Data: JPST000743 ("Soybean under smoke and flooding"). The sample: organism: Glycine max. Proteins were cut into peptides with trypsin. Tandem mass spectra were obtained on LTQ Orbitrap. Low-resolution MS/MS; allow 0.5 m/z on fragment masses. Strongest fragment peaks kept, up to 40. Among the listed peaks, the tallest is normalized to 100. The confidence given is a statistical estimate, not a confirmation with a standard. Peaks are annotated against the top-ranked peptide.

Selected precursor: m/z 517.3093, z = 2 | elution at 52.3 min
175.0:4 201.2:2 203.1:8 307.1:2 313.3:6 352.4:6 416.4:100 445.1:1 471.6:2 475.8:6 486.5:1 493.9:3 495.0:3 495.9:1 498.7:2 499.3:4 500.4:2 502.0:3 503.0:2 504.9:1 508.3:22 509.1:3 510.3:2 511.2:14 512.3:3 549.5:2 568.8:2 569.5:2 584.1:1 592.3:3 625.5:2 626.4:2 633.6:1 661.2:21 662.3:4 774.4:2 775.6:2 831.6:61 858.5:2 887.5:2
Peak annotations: y7+ (831.6), y7++ (416.4), b2+ (203.1), b6+ (661.2), b7+ (774.4), b8+ (887.5), a2+ (175.0), precursor-H2O++ (508.3), b6+ isotope (662.3)
Possible peptides:
#1 AMPTFLLLK, 50%
#2 AMPTFILIK, 50%
These differ only by I and L, which have the same mass.
Precursor neutral mass: 1032.604 Da